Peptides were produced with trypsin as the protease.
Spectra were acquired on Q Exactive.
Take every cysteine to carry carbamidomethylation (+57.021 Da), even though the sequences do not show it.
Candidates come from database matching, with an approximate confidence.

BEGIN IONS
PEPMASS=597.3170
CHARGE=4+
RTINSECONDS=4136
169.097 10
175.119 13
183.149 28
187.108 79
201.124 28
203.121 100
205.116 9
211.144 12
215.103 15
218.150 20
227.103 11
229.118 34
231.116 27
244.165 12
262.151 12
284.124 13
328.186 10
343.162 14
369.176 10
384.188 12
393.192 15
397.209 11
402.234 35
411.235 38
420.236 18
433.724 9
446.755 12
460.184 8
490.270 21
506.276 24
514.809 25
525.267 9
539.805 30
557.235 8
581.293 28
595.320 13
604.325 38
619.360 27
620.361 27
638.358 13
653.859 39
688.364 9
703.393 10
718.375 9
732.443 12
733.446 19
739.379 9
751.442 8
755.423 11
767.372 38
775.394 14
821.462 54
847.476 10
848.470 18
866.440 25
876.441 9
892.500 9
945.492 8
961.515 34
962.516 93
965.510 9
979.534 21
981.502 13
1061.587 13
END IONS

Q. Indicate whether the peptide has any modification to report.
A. No.

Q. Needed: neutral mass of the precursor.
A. That works out to 2385.239 Da: (m/z − 1.00728) × 4.

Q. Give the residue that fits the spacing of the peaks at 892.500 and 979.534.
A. The distance between the peaks is 87.034, which fits the residue mass of serine (S), 87.032.

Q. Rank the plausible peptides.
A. DVPISGPEWVVEVSAPGHKPASK
Conf.: near certain

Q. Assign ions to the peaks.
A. 187.11 (a2); 821.46 (y8); 653.86 (y13 2+); 604.33 (y12 2+); 411.24 (y8 2+); 402.23 (y4); 961.52 (y10-H2O); 229.12 (int VE); 539.81 (y11 2+); 201.12 (int IS); 183.15 (int PI-CO); 581.29 (int PISGPE); 490.27 (y10 2+); 979.53 (y10); 420.24 (int PGHK); 215.10 (b2); 595.32 (y12-H2O 2+); 284.12 (int GPE); 981.50 (y19 2+); 446.76 (y9 2+); 211.14 (int PI); 227.10 (int PE); 703.39 (y14 2+); 169.10 (int AP); 328.19 (int VVE); 892.50 (y9); 718.38 (b21 3+)
Looks chimeric with: MVNDLLLMSR/2 at m/z 596.32, with 175.12 (y1); 231.12 (b2); 262.15 (y2); 393.19 (y3); 460.18 (b4); 506.28 (y4); 619.36 (y5); 732.44 (y6); 847.48 (y7)